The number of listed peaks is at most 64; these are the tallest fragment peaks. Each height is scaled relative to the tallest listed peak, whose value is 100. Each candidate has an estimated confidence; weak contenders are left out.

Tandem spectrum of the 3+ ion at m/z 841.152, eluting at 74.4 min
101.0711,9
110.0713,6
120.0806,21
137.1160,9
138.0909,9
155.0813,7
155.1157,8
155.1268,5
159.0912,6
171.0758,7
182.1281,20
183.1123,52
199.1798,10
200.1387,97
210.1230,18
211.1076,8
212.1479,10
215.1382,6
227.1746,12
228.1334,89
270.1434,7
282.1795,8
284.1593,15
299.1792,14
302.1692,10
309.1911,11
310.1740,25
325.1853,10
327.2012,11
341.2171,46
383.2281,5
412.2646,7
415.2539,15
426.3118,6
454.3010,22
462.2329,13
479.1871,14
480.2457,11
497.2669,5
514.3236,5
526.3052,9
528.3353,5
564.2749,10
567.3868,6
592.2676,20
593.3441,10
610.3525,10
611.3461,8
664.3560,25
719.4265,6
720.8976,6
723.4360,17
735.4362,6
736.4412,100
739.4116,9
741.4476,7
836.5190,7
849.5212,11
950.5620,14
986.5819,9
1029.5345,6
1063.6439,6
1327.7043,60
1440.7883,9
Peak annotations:
y1 155.1268
y2 212.1479
y3 299.1792
y4 412.2646
y5 526.3052
y7 736.4412
y8 849.5212
y9 986.5819
y12 1327.7043
y12²⁺ 664.3560
y13 1440.7883
y13²⁺ 720.8976
b2 228.1334
b3 327.2012
b7 741.4476
y1-H2O 137.1160
b2-H2O 210.1230
b2-NH3 211.1076
b3-H2O 309.1911
b3-NH3 310.1740
b5-H2O 497.2669
b6-H2O 610.3525
b7-H2O 723.4360
b8-H2O 836.5190
b9-H2O 950.5620
b10-H2O 1063.6439
a1 101.0711
a2 200.1387
internal-LL-CO 199.1798
internal-TL 215.1382
internal-LL 227.1746
internal-STL-H2O 284.1593
internal-STL 302.1692
internal-PLN 325.1853
internal-LIN 341.2171
internal-STLL 415.2539
internal-LLIN 454.3010
internal-PEDH 479.1871
internal-PEDHI 592.2676
immonium H 110.0713
Call: QVVSTLLINIIPEDHIPLNLSGK[+8.0142] - 99%
Elemental formula: C108[13C]6H193N27[15N]2O34
Monoisotopic mass: 2520.4407 Da
Explained intensity: 76%
Species: Homo sapiens

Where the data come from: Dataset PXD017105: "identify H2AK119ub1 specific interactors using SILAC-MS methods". Taxon: Homo sapiens. Sample conditions: strain: HEK293T; material: nuclear extract pull-down; extract: mononucleosome pull-down, in-gel digest; bait: H2AK119ub1 mononucleosome and unmodified H2A mononucleosome mixed. The proteins underwent trypsin digestion. Precursors were fragmented using HCD; instrument: Q Exactive.